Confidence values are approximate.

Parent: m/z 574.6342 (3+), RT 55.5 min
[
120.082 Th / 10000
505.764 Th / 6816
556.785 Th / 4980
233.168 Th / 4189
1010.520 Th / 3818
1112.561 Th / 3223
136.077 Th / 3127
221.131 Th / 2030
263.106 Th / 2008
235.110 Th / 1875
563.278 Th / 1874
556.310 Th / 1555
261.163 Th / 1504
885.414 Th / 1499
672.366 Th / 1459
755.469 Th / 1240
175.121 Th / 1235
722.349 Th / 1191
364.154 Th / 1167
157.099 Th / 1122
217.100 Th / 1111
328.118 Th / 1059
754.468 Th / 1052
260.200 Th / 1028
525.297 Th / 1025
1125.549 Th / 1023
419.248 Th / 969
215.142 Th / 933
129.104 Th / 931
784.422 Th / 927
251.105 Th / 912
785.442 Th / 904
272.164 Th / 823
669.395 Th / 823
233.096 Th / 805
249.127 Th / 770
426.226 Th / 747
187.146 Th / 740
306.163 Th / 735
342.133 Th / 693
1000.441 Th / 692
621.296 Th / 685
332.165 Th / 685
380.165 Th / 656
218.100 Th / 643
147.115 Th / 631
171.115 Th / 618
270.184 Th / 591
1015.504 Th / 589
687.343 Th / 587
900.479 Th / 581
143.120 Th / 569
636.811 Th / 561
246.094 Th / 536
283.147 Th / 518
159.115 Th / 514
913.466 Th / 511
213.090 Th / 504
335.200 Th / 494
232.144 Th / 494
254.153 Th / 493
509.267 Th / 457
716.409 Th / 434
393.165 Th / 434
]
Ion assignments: y1 (175.121) | y3 (426.226) | y4 (525.297) | y5 (672.366) | y7 (900.479) | y8 (1015.504) | y9 (1112.561) | y9++ (556.785) | b2 (261.163) | a2 (233.168) | PDD internal (328.118) | PDDLFV internal (687.343) | immonium F (120.082) | immonium Y (136.077)
Proposed peptides:
1. LFYSVPDDLFVNHR [high, 99%]
Formula: C81H116N20O22
Theoretical neutral mass: 1720.8573 Da
Error: +13.6 ppm
Explained intensity: 39%
Cleavages seen: 8 of 13
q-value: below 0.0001
Precursor neutral mass: 1720.881 Da
Residues the ladder does not order: L1-F2, Y3-V5, D8-L9, N12-H13

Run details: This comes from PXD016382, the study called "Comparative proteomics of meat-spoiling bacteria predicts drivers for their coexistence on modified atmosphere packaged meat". Conditions of this sample: material: bacterial cells; medium: meat simulation medium; time: exponential growth phase. Proteolytic enzyme: trypsin. Note that the data were acquired on Q Exactive HF-X with HCD fragmentation.